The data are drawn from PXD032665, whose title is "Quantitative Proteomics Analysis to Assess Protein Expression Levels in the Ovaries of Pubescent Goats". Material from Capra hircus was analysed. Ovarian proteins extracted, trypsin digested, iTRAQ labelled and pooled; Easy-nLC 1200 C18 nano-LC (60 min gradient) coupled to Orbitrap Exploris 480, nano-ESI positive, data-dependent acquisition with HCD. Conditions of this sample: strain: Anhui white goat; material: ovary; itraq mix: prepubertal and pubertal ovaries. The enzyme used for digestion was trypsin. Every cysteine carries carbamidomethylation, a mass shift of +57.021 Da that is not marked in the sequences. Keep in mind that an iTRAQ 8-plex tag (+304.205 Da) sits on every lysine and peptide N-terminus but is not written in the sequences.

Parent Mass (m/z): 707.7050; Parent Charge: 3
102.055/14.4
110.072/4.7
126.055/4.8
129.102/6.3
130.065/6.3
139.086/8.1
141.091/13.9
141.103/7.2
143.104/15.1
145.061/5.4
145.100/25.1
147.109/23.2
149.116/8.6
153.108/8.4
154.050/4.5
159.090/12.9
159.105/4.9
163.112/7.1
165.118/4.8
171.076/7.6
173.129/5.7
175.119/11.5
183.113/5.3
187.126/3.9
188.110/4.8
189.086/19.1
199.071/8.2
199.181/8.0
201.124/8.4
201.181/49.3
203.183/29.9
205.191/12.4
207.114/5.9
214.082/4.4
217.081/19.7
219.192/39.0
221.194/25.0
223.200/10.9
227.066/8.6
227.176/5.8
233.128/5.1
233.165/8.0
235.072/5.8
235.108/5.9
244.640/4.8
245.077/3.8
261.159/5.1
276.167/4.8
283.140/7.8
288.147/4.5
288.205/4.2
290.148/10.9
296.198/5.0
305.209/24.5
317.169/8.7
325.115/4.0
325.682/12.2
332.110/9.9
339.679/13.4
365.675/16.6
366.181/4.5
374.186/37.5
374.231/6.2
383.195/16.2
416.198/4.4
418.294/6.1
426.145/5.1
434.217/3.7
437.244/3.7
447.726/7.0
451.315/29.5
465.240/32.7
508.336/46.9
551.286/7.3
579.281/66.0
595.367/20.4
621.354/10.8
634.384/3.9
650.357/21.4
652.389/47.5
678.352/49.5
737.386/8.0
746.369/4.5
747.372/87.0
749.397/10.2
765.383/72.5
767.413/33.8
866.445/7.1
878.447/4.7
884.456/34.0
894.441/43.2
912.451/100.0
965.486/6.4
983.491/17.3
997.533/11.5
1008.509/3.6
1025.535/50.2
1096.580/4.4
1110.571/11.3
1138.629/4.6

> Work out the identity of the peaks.
451.315 is y1+ +K | 508.336 is y2+ +G | 595.367 is y3+ +S | 652.389 is y4+ +G | 767.413 is y5+ +D | 983.491 is y7+ +SE | 1096.580 is y8+ +L | 465.240 is b1+ +C | 579.281 is b2+ +N | 678.352 is b3+ +V | 765.383 is b4+ +S | 912.451 is b5+ +F | 1025.535 is b6+ +L | 1138.629 is b7+ +L | 634.384 is y4-H2O+ | 878.447 is y6-H2O+ | 965.486 is y7-H2O+ | 747.372 is b4-H2O+ | 894.441 is b5-H2O+ | 1008.509 is b6-NH3+ | 437.244 is a1+ | 551.286 is a2+ | 650.357 is a3+ | 737.386 is a4+ | 884.456 is a5+ | 997.533 is a6+ | 145.061 is GS internal | 173.129 is LS-CO internal | 183.113 is LS-H2O internal | 189.086 is SE-CO internal | 199.071 is SE-H2O internal | 199.181 is LL-CO internal | 201.124 is LS internal | 207.114 is SF-CO internal | 217.081 is SE internal | 227.066 is ED-H2O internal | 227.176 is LL internal | 233.165 is FL-CO internal | 235.108 is SF internal | 245.077 is ED internal | 261.159 is FL internal | 102.055 is imm. E | 305.209 is tag ion

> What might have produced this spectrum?
CNVSFLLSEDGSGK
Posterior probability: 0.99

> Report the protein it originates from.
hexokinase (A0A8C2SAV3), residues 944 to 957 (shared; other genes: 10).

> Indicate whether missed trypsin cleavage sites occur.
No site was missed.